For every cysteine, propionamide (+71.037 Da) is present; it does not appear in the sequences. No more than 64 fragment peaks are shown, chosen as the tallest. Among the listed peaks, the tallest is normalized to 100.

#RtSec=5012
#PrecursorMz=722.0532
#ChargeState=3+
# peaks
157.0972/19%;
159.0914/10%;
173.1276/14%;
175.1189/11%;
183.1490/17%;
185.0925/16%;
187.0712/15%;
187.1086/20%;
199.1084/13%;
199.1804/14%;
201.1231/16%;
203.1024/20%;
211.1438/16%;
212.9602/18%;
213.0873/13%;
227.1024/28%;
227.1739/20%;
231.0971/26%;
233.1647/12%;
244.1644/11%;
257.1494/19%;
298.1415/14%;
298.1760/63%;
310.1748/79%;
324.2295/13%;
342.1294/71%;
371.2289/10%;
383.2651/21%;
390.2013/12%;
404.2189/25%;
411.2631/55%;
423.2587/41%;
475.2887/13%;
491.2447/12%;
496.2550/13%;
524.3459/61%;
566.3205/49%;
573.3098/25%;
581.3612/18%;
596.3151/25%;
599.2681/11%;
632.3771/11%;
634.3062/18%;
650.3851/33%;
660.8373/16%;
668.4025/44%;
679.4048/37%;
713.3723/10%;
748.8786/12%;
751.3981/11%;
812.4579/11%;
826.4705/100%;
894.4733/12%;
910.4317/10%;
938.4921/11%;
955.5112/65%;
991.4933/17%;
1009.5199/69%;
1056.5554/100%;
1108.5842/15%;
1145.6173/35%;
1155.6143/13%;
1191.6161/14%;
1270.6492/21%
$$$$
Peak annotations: y2 +YK = 310.1748; y3 +I = 423.2587; y4 +E[+14.0157] = 566.3205; y5 +L = 679.4048; y6 +F = 826.4705; y7 +E = 955.5112; y8 +T = 1056.5554; y9 +V = 1155.6143; y10 +D = 1270.6492; y12++ +PE = 748.8786; b2 +SP = 185.0925; b3 +I = 298.1760; b4 +I = 411.2631; b5 +L = 524.3459; b6 +G = 581.3612; b7 +S = 668.4025; b10 +PED = 1009.5199; b11 +V = 1108.5842; y7-NH3 = 938.4921; b7-H2O = 650.3851; b10-H2O = 991.4933; b12-H2O = 1191.6161; a2 = 157.0972; a4 = 383.2651; int VT-CO = 173.1276; int PI-CO = 183.1490; int PE-CO = 199.1084; int II-CO = 199.1804; int VT = 201.1231; int TE-CO = 203.1024; int PI = 211.1438; int TE-H2O = 213.0873; int PE = 227.1024; int II = 227.1739; int TE = 231.0971; int LE[+14.0157] = 257.1494; int PII = 324.2295; int PED = 342.1294; int ILGS = 371.2289; int EFL = 390.2013; int FLE[+14.0157] = 404.2189
Top hit: SPIILGSPEDVTEFLE[+14.0157]IYK (prob. 90%)
Mods: methylation on E16
Intensity explained: 79%
Cleavages seen: 15 of 18
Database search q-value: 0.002
Precursor neutral mass: 2163.138 Da
Residues whose order the peaks leave open: S1-P2, P8-E9, Y18-K19

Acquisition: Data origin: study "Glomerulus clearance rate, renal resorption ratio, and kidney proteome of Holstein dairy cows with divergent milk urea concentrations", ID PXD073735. Sample source (organism): Bos taurus. Conditions of this sample: strain: German Holstein; material: kidney cortex and medulla; medium: total mixed ration, 15% crude protein. Proteins were digested with trypsin. Recorded on Q Exactive HF.